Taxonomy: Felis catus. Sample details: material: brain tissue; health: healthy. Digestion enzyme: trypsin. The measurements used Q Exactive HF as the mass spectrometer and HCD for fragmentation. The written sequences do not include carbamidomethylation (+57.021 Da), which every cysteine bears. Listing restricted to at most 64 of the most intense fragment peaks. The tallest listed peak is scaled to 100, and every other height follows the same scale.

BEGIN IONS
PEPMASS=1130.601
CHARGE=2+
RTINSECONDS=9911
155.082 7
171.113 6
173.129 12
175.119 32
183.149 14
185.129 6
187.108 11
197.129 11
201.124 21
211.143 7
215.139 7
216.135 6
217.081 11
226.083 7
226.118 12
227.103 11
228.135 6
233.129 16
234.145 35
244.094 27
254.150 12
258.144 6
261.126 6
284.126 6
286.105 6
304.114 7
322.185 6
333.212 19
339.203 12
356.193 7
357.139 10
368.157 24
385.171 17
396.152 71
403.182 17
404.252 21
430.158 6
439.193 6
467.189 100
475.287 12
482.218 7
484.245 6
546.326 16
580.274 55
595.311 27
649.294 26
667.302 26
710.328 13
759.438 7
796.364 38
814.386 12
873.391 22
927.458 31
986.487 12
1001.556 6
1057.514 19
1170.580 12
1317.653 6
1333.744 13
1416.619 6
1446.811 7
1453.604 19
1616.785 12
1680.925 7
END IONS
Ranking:
1. (ac)-TDHALSFLKDFLAGGVAAAVSK, probability 99%
Molecular formula: C103H162N26O31
Calculated mass: 2259.1899 Da
Bond coverage: 15 of 21
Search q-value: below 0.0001
Observed mass: 2259.187 Da
Ion assignments: b4 467.189, b3 396.152, b5 580.274, b7-H2O 796.364, y2 234.145, b8 927.458, b6-H2O 649.294, b6 667.302, a3 368.157, y4 404.252, internal LS 201.124, y3 333.212, y6 546.326, y14 1333.744, internal LS-CO 173.129, b7 814.386, b10 1170.580, y5 475.287, internal VS 187.108, y9 759.438, y17 1680.925, y15 1446.811, a4 439.193, internal GVA 228.135, internal VA 171.113, internal HAL 322.185, y2-H2O 216.135, internal AL 185.129, y20 2+ 1001.556, internal AVS 258.144, b11 1317.653